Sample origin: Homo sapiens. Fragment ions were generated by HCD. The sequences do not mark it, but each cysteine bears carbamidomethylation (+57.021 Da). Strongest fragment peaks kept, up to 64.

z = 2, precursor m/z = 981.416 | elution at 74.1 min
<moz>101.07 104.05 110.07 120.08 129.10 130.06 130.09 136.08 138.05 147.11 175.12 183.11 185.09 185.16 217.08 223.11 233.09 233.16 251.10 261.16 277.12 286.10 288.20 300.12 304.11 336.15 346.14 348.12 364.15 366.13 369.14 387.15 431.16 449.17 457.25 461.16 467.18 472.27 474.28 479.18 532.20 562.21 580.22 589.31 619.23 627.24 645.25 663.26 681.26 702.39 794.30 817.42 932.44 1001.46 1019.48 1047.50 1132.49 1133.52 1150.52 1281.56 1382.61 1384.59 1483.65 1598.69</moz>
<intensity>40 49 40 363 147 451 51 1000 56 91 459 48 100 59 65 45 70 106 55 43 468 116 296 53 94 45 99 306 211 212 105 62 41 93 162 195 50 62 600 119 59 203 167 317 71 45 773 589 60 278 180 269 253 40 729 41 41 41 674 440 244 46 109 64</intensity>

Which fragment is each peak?
175.12 is y_1 +R; 288.20 is y_2 +L; 474.28 is y_3 +W; 589.31 is y_4 +D; 702.39 is y_5 +I; 817.42 is y_6 +D; 932.44 is y_7 +D; 1019.48 is y_8 +S; 1150.52 is y_9 +M; 1281.56 is y_10 +M; 1382.61 is y_11 +T; 1483.65 is y_12 +T; 1598.69 is y_13 +D; 277.12 is b_2 +[+42.0106]-AY; 364.15 is b_3 +S; 479.18 is b_4 +D; 580.22 is b_5 +T; 457.25 is y_3-NH3; 1001.46 is y_8-H2O; 346.14 is b_3-H2O; 461.16 is b_4-H2O; 562.21 is b_5-H2O; 663.26 is b_6-H2O; 794.30 is b_7-H2O; 336.15 is a_3; 217.08 is internal-DT; 223.11 is internal-YS-CO; 233.09 is internal-YS-H2O; 251.10 is internal-YS; 286.10 is internal-SDT-H2O; 304.11 is internal-SDT; 348.12 is internal-YSD-H2O; 366.13 is internal-YSD; 449.17 is internal-DTTM; 467.18 is internal-YSDT; 104.05 is imm. M; 136.08 is imm. Y

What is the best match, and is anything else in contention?
[+42.0106]-AYSDTTMMSDDIDWLR
Probability correct: 0.99

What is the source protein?
A-kinase anchor protein 4 (AKAP4, Q5JQC9), residues 3 to 18.